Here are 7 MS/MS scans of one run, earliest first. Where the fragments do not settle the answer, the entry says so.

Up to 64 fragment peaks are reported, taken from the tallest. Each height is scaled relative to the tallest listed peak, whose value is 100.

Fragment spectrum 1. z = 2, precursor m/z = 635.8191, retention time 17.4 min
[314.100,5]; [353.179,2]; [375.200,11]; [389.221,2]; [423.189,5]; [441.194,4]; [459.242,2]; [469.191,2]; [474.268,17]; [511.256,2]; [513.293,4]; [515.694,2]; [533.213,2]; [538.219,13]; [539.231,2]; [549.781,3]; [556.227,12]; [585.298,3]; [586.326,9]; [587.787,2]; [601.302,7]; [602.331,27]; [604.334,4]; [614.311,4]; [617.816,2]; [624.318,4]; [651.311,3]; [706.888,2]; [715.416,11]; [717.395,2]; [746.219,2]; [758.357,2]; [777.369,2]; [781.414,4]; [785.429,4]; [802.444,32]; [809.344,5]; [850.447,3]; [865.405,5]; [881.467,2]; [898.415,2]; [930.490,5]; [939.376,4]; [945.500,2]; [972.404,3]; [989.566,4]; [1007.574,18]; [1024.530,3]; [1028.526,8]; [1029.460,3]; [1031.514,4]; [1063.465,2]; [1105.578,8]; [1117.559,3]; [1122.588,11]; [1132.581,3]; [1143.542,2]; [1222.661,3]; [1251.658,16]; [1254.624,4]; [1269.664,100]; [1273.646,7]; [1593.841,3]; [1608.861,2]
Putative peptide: ELD(-18.01)ESLQVAER - 0.40 or E(-18.01)LDESLQVAER - 0.30 or ELDE(-18.01)SLQVAER - 0.20
Positional isomers that this scan does not fully resolve.
Annotation for the first candidate:
314.10,internal D(-18.01)ES
375.20,y3
469.19,b4
474.27,y4
538.22,b5-H2O
556.23,b5
585.30,y5-NH3
602.33,y5
715.42,y6
802.44,y7

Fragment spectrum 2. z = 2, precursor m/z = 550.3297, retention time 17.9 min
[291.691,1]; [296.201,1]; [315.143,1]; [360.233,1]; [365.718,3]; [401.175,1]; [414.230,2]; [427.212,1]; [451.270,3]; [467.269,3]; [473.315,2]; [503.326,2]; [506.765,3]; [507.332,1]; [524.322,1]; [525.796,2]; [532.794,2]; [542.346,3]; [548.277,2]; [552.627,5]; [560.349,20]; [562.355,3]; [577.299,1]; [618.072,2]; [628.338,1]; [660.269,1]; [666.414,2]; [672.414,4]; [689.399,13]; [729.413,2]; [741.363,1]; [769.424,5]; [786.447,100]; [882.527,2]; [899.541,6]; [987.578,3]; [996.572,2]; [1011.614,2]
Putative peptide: ISLPESLK(+57.02)R - 0.75 or other - 0.25
Annotation:
296.20,b3-H2O
360.23,y2
473.32,y3
542.35,y4-H2O
560.35,y4
689.40,y5
769.42,y6-NH3
786.45,y6
899.54,y7

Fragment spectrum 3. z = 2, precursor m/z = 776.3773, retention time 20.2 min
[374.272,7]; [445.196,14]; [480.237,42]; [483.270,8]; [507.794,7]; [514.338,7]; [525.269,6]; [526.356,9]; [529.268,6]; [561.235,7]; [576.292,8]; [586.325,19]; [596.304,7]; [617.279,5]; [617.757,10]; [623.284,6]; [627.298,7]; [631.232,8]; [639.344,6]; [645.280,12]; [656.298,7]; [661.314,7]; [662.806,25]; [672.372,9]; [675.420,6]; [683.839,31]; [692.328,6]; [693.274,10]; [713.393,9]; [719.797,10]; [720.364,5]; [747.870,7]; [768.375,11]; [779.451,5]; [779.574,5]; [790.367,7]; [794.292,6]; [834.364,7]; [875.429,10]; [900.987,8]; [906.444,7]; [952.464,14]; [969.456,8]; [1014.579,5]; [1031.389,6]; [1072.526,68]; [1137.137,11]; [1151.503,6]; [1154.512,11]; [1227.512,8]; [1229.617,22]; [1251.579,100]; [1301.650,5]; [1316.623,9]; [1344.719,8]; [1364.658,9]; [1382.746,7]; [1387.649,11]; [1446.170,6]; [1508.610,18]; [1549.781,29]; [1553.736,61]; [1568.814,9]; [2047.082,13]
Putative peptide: WHGVPGQVDAAMAGR - 0.45 or other - 0.55
Annotation:
480.24,b4
576.29,y6
1072.53,y11

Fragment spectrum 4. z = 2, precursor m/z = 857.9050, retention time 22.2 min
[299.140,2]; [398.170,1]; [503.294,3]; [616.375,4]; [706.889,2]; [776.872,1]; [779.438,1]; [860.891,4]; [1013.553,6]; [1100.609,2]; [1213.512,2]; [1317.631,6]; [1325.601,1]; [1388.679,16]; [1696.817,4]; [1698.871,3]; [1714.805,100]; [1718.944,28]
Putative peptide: YYAGGCSPHYILNTR - 0.99
Elemental formula: C77H111N21O22S
Precursor error: +1.2 ppm
Annotation:
299.14,a2
398.17,b3
503.29,y4
616.38,y5
779.44,y6
1013.55,y8
1317.63,y12
1325.60,b12
1388.68,y13
1714.81,precursor

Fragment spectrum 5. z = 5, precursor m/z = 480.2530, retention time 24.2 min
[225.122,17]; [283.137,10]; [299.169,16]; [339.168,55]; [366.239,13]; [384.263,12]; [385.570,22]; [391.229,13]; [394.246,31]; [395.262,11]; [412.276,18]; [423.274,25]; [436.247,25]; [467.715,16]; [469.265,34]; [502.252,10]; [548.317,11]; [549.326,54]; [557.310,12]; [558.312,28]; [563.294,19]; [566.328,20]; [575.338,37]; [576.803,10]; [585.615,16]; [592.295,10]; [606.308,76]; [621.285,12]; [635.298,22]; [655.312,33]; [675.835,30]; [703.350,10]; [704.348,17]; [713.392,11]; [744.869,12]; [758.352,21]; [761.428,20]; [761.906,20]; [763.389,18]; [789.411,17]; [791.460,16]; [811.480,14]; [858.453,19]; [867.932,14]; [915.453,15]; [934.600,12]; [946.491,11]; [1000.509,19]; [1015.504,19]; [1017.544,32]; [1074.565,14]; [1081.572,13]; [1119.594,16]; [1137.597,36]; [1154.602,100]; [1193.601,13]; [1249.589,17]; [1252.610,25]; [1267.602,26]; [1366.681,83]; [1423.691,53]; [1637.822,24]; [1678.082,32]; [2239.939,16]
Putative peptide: QLGLPGPPDVPDH(+57.02)AAYHPFRR - 0.20 or QLGLPGPPD(+57.02)VPDHAAYHPFRR - 0.05 or QLGLPGPPDVPDHAAYH(+57.02)PFRR - 0.05 or other - 0.70
Positional isomers that this scan does not fully resolve.
Annotation for the first candidate:
225.12,b2-NH3
299.17,b3
394.25,b4-H2O
548.32,b6-H2O
558.31,y4-NH3
566.33,b6
575.34,y4
606.31,y9++
621.29,internal PPDVPD
655.31,y10-NH3++
703.35,y11-H2O++
867.93,y14++
946.49,y7
1000.51,y8-NH3
1017.54,y8
1423.69,y11

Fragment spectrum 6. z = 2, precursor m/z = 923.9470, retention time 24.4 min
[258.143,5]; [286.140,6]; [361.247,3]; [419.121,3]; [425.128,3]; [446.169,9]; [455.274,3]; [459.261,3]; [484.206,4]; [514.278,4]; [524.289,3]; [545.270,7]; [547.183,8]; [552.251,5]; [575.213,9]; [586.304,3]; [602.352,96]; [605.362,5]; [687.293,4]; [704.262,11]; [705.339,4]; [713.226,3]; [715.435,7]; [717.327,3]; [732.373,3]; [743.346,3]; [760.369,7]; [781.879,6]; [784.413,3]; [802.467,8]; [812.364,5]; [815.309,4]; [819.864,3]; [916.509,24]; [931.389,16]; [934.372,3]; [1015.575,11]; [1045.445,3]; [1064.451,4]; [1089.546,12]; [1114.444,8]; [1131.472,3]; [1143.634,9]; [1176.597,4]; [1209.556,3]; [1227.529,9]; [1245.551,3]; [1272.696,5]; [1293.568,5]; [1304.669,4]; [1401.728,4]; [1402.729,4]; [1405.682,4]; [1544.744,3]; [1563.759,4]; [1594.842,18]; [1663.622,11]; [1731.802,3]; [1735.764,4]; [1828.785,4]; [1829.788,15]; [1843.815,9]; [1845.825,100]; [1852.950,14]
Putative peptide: (+57.02)-DIC(+57.02)EEQVNSLPGSITK - 0.60 or D(+57.02)IC(+57.02)EEQVNSLPGSITK - 0.15 or other - 0.25
Positional isomers that this scan does not fully resolve.
Annotation for the first candidate:
258.14,a2
286.14,b2
361.25,y3
419.12,internal C(+57.02)EE
446.17,b3
547.18,internal C(+57.02)EEQ
575.21,b4
602.35,y6
704.26,b5
715.44,y7
802.47,y8
916.51,y9
931.39,b7
1015.58,y10
1045.45,b8
1114.44,b9-H2O
1143.63,y11
1227.53,b10-H2O
1245.55,b10
1272.70,y12
1401.73,y13
1402.73,y13 13C
1544.74,y14-NH3

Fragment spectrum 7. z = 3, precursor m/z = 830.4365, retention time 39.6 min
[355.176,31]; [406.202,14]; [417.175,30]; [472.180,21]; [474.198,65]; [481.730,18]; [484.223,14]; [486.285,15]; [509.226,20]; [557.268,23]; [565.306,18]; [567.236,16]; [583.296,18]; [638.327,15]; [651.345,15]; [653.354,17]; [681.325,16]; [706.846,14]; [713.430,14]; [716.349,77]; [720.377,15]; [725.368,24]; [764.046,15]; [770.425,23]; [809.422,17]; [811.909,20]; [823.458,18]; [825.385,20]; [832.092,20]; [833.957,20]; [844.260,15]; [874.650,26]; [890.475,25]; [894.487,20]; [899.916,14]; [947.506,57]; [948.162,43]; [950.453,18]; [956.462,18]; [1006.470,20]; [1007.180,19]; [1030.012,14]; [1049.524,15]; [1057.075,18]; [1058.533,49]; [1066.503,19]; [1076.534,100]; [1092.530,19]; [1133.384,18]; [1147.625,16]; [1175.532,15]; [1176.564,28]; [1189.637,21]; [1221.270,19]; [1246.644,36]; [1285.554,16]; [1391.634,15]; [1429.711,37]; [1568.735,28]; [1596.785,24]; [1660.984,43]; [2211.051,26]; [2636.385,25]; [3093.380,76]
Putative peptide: VSLAGAC(+57.02)GVGGYGSRSLYNLGGSKR isolated at M+3 - 0.60 or other - 0.40
Annotation:
486.29,y5-H2O
716.35,b8
770.43,y14-H2O++
894.49,y8
1030.01,y20++
1049.52,y21-H2O++
1058.53,y21++
1092.53,b12

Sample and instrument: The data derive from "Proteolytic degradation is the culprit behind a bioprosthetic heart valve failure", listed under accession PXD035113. Species: Homo sapiens. Leaflet tissue homogenised in T-PER with protease inhibitors, acetone precipitation, urea, DTT/iodoacetamide, trypsin digestion, C18 ZipTip desalting; nanoUHPLC C18 (Bruker Fifteen column), timsTOF Pro DDA-PASEF, positive mode. The proteins underwent trypsin digestion.